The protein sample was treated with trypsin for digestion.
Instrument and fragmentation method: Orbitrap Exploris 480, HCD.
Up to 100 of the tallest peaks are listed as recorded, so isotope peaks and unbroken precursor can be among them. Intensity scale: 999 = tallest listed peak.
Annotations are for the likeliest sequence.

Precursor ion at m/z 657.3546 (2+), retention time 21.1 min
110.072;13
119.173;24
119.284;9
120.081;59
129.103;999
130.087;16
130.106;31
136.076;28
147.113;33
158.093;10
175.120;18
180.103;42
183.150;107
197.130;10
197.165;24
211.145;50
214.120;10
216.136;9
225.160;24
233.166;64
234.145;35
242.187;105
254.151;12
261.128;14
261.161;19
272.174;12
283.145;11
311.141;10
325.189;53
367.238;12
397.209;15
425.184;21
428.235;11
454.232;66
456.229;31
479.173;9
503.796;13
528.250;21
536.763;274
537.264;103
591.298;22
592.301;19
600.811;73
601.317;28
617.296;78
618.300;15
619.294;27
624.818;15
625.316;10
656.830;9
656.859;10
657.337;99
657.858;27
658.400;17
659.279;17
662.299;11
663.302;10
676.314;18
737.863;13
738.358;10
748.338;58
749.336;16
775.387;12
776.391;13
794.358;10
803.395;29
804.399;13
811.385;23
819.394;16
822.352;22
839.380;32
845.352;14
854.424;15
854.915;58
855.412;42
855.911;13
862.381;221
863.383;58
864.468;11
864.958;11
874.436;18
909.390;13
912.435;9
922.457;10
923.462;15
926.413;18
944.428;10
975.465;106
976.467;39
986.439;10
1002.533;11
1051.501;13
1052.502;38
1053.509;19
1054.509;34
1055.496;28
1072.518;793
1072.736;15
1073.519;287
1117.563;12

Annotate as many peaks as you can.
129.103 [y1-H2O], 130.087 [y1-NH3], 130.106 [y1-H2O iso1], 136.076 [imm(Y)], 147.113 [y1], 183.150 [internal-PL-CO], 211.145 [internal-PL], 216.136 [y2-H2O], 225.160 [b2-NH3], 234.145 [y2], 242.187 [b2], 325.189 [internal-PLN], 397.209 [y3], 454.232 [y4], 456.229 [internal-PLNM], 528.250 [y9-NH3²⁺], 536.763 [y9²⁺], 537.264 [y9²⁺ iso1], 600.811 [y10²⁺], 601.317 [y10²⁺ iso1], 617.296 [y5], 618.300 [y5 iso1], 619.294 [internal-PLNMY], 676.314 [internal-PLNMYG], 748.338 [y6], 749.336 [y6 iso1], 845.352 [y7-NH3], 862.381 [y7], 863.383 [y7 iso1], 975.465 [y8], 976.467 [y8 iso1], 1054.509 [y9-H2O], 1055.496 [y9-NH3], 1072.518 [y9], 1073.519 [y9 iso1]

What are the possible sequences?
LKPLNMYGYSK
Confidence: confident, 99%

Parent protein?
ADP-L-glycero-D-manno-heptose-6-epimerase (hldD, Q72ET7, Nitratidesulfovibrio vulgaris), residues 137 to 147.